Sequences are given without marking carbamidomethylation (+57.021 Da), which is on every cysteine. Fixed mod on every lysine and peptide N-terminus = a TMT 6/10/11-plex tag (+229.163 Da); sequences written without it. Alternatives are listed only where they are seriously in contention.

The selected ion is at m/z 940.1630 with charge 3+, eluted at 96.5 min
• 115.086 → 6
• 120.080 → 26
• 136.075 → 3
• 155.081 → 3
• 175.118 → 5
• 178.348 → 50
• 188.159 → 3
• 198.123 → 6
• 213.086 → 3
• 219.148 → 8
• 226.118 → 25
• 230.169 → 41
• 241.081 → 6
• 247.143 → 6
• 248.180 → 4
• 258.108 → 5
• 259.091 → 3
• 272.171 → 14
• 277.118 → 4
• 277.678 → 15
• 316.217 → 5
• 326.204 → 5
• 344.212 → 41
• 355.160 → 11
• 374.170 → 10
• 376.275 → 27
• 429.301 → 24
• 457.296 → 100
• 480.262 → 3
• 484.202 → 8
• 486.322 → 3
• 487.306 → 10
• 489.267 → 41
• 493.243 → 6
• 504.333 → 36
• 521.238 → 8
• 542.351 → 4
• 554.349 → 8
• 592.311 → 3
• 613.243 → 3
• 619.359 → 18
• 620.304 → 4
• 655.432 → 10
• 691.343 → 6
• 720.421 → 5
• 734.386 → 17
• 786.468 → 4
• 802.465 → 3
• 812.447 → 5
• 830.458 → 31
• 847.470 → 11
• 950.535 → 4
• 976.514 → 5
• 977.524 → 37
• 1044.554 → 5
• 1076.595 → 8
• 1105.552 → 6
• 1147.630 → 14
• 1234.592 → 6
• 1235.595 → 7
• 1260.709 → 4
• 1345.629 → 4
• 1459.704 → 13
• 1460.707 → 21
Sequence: NIPP[+15.9949]YFVALVPQEEELDDQK - 65%
Neutral mass: 2817.467 Da
Labelled peaks:
120.080	immonium F
136.075	immonium Y
198.123	internal-PQ-CO
219.148	internal-FV-CO
226.118	internal-PQ
230.169	tag ion
241.081	internal-EE-H2O
247.143	internal-FV
258.108	internal-QE
259.091	internal-EE
277.118	internal-P[+15.9949]Y
316.217	a1
344.212	b1
355.160	internal-PQE
374.170	internal-PP[+15.9949]Y
376.275	y1
429.301	a2
457.296	b2
484.202	internal-PQEE
486.322	y2-H2O
487.306	y2-NH3
504.333	y2
521.238	internal-PP[+15.9949]YF
554.349	b3
613.243	internal-PQEEE
619.359	y3
620.304	internal-PP[+15.9949]YFV
691.343	internal-PP[+15.9949]YFVA
734.386	y4
802.465	a5
812.447	b5-H2O
830.458	b5
847.470	y5
976.514	y6
977.524	b6
1076.595	b7
1105.552	y7
1147.630	b8
1234.592	y8
1235.595	y8 isotope
1260.709	b9
1345.629	y9-NH3
1459.704	y10
1460.707	y10 isotope

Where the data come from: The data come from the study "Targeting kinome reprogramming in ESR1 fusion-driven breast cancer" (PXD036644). Species in the dataset: Homo sapiens and Mus musculus. Sample conditions: material: patient-derived xenograft tumor; clinical group: ER-positive breast cancer; fraction: 04. The protease used was trypsin. Peptides were fragmented with HCD and the spectra were recorded on LTQ Orbitrap.